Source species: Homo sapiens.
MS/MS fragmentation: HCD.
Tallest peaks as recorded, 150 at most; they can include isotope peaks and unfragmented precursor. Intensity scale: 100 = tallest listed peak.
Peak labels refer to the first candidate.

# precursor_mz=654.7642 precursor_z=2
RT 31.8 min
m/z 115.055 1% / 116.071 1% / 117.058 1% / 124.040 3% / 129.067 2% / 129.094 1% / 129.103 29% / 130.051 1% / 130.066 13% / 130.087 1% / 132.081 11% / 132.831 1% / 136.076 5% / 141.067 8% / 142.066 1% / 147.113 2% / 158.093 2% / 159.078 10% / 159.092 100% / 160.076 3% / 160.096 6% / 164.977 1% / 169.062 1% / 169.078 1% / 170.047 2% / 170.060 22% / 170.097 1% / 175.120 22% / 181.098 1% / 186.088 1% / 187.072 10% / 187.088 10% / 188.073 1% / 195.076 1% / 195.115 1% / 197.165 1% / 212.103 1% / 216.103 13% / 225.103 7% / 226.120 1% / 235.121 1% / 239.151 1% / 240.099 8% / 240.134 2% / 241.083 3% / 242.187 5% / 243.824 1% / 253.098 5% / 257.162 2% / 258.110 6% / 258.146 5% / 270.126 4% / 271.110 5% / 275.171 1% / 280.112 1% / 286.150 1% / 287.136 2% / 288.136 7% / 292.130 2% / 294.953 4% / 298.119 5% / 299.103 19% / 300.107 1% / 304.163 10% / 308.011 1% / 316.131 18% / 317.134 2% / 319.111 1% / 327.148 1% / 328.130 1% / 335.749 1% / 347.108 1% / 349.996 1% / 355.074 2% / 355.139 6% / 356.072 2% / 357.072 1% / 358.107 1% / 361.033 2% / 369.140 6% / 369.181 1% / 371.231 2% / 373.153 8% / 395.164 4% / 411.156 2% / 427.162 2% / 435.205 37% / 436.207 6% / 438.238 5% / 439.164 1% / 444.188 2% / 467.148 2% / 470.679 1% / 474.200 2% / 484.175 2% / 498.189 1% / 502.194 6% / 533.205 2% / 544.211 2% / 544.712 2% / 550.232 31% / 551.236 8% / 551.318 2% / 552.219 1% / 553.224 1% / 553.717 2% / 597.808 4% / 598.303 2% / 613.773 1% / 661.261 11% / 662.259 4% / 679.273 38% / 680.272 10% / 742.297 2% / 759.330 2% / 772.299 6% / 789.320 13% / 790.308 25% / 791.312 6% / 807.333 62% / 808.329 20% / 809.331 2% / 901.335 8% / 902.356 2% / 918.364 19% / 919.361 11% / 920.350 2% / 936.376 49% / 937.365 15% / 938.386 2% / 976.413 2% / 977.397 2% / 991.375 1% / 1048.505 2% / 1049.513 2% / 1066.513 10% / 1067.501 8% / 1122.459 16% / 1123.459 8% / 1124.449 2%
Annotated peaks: 175.12 y1 | 304.16 y2 | 435.21 y3 | 550.23 y4 | 679.27 y5 | 807.33 y6 | 936.38 y7 | 1122.46 y8 | 187.07 b2 | 373.15 b3 | 502.19 b4 | 158.09 y1-17 | 286.15 y2-18 | 287.14 y2-17 | 533.21 y4-17 | 661.26 y5-18 | 789.32 y6-18 | 790.31 y6-17 | 395.16 y6-18^2 | 918.36 y7-18 | 169.06 b2-18 | 355.14 b3-18 | 159.08 a2 | 474.20 a4 | 240.10 int. EQ-18 | 258.11 int. EQ | 288.14 int. EW-28 | 298.12 int. EW-18 | 316.13 int. EW | 444.19 int. WEQ | 159.09 imm(W) | 160.10 imm(W) M+1 | 188.07 b2 M+1 | 317.13 int. EW M+1 | 436.21 y3 M+1 | 551.24 y4 M+1 | 662.26 y5-18 M+1 | 680.27 y5 M+1 | 791.31 y6-17 M+1 | 808.33 y6 M+1 | 809.33 y6 M+2 | 919.36 y7-18 M+1 | 1123.46 y8 M+1
ID: GEWEQEDMER
Assignment confidence: 99%
Lower-ranked matches: n/a
Modified residues: none
Monoisotopic mass: 1307.5088 Da
Bonds covered: 8 of 9
Observed mass: 1307.514 Da
Order not fixed by the main ion series: G1-E2